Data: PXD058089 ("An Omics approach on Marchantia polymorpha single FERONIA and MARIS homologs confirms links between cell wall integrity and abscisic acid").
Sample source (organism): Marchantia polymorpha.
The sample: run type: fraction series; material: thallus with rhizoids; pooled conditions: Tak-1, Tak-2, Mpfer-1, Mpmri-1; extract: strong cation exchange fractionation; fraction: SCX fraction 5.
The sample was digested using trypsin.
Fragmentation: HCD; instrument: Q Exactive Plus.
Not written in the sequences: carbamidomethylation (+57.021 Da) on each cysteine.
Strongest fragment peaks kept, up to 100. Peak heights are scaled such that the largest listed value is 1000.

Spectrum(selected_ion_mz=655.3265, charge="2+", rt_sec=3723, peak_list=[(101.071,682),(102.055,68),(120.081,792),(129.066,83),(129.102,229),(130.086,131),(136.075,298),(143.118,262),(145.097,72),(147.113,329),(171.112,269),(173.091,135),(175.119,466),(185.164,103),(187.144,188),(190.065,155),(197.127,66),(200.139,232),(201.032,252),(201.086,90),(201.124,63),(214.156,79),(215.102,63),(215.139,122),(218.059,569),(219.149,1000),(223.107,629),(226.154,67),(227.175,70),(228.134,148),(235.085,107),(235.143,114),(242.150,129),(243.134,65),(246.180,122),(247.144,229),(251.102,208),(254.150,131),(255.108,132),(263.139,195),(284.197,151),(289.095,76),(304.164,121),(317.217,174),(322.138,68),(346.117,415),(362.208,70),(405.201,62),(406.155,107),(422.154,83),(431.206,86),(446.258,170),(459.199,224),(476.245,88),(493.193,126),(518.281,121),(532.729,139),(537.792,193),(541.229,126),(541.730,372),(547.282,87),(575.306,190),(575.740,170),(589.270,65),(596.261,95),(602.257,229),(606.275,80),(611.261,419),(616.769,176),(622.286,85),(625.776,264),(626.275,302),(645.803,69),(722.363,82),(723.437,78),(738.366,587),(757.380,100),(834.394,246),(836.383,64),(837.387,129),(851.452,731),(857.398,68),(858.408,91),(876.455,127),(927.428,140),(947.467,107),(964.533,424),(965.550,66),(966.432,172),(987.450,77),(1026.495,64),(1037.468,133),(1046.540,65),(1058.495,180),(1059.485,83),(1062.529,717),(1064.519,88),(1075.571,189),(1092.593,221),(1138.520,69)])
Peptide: GCQLLYEEAVK (confidence 99%)
PTMs: only the fixed ones; Molecular formula: C57H92N14O19S; Monoisotopic mass: 1308.6384 Da; Mass error: +0.0 ppm; Intensity explained: 33%; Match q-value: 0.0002; Protein match: SET domain-containing protein (AXG93_3932s1050, A0A176VJ79); Protein positions: 246-256; Species: Marchantia polymorpha; Neutral mass: 1308.638 Da; Stretches of unproven order: G1-C2
Peak assignments:
y1+: 147.113
y2+: 246.180
y3+: 317.217
y4+: 446.258
y5+: 575.306
y6+: 738.366
y7+: 851.452
y8+: 964.533
y9+: 1092.593
b2+: 218.059
b3+: 346.117
b4+: 459.199
y1-H2O+: 129.102
y1-NH3+: 130.086
y9-NH3+: 1075.571
y9-H2O++: 537.792
a2+: 190.065
a4+: 431.206
int(YEE): 422.154
int(YEEA): 493.193
Q immonium: 101.071
E immonium: 102.055
Y immonium: 136.075